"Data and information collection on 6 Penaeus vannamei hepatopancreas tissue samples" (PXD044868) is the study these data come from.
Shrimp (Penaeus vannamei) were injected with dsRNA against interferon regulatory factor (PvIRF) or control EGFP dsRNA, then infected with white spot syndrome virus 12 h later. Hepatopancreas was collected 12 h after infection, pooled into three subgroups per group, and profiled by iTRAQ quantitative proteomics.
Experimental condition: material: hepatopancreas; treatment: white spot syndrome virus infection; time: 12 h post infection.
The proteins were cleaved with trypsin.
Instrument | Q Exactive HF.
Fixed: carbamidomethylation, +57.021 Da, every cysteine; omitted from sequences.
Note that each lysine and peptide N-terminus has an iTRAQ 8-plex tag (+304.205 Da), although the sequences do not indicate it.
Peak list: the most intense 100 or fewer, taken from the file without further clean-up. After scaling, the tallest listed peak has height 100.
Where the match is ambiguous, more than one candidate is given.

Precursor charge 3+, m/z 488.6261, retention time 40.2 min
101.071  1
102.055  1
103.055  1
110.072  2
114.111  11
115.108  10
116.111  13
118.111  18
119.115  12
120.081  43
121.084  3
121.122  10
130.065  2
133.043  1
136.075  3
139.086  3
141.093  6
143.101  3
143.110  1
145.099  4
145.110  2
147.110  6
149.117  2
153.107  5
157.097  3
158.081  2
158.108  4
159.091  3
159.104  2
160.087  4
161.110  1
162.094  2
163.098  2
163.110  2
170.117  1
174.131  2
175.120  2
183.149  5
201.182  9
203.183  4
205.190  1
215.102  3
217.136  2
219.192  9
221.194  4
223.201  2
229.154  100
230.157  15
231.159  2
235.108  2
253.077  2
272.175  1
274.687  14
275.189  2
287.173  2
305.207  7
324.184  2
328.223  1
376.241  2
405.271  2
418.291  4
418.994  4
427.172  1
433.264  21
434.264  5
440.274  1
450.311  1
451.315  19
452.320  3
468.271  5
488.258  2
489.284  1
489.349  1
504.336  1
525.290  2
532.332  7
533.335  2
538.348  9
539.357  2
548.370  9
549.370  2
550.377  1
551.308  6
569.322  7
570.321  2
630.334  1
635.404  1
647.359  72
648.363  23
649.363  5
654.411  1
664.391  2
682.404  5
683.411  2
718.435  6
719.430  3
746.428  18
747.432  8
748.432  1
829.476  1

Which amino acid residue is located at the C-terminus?
Lysine (K)

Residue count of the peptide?
The peptide has 7 residues.

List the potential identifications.
YTIFSPK 99%

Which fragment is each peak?
114.111 reporter, 115.108 reporter, 116.111 reporter, 118.111 reporter, 119.115 reporter, 121.122 reporter, 136.075 imm. Y, 274.687 y2(2+), 275.189 y2(2+) iso1, 440.274 a1, 451.315 y1, 452.320 y1 iso1, 468.271 b1, 548.370 y2, 549.370 y2 iso1, 550.377 y2 iso2, 551.308 b2-H2O, 569.322 b2, 570.321 b2 iso1, 635.404 y3, 654.411 a3, 664.391 b3-H2O, 682.404 b3, 683.411 b3 iso1, 829.476 b4

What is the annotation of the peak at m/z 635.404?
Identity of m/z 635.404: y3 - the last 3 residues (SPK), charge 1+.

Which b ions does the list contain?
b1, b2, b3 and b4.

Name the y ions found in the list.
y1, y2 and y3.

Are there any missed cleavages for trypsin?
There are none.